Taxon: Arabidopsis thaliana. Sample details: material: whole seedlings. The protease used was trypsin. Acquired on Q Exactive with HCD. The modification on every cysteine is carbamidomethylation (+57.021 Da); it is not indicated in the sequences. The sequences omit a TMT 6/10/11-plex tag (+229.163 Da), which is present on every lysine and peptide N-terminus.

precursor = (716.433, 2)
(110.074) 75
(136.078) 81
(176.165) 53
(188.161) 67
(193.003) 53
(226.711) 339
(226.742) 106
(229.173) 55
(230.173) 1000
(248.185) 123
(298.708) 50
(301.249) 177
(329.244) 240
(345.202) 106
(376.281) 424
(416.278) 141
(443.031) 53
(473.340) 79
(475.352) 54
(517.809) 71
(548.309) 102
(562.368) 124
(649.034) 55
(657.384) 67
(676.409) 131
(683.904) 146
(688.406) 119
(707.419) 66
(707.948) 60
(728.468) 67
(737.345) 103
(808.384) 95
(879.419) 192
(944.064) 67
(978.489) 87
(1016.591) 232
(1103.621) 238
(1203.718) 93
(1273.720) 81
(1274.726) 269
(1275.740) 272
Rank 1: VSPGSVNWK [99%]
Formula: C60[13C]8H108N14[15N]2O17; Calculated monoisotopic mass: 1430.8287 Da; Share of listed intensity explained: 46%; Bonds covered: 6 of 8; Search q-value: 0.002; Order taken from the database: P3-S5
Assignments:
  376.281 y1
  562.368 y2
  676.409 y3
  1016.591 y7
  1103.621 y8
  329.244 b1
  416.278 b2
  657.384 b5
  301.249 a1
  230.173 cleaved tag